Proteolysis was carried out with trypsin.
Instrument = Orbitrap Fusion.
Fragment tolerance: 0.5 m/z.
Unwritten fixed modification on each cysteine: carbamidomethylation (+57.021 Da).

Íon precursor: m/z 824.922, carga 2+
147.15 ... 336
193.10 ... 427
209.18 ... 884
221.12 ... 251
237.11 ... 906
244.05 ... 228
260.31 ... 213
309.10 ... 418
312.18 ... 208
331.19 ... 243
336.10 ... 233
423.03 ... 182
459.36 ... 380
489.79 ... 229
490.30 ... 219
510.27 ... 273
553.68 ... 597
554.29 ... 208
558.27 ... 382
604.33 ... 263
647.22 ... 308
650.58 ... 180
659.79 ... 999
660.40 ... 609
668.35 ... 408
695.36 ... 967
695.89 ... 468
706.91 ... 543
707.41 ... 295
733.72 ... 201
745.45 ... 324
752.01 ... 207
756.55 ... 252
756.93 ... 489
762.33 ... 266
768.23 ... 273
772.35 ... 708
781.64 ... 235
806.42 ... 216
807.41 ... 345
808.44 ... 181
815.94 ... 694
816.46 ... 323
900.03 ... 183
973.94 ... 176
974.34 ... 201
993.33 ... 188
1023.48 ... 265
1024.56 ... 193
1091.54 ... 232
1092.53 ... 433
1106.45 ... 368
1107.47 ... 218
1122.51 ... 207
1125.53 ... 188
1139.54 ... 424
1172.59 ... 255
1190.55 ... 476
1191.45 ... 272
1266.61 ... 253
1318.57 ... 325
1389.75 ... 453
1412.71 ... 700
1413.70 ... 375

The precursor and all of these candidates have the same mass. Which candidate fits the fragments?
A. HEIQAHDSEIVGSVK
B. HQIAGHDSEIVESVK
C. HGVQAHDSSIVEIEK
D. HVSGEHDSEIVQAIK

(D)
b and y ions that find a matching peak: 5 for A, 3 for B, 5 for C and 21 for D.

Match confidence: near certain
Peak annotations:
y_1	147.15
y_2	260.31
y_3	331.19
y_4	459.36
y_5	558.27
y_10	1139.54
y_13	1412.71
y_13++	706.91
y_14++	756.55
b_2	237.11
b_5	510.27
b_6	647.22
b_7	762.33
b_9++	489.79
b_10	1091.54
b_11	1190.55
b_12	1318.57
b_12++	659.79
b_13	1389.75
b_13++	695.36
b_14++	752.01
y_10-NH3	1122.51
b_11-H2O	1172.59
a_2	209.18
parent-H2O++	815.94
b_11 M+1	1191.45
y_13 M+1	1413.70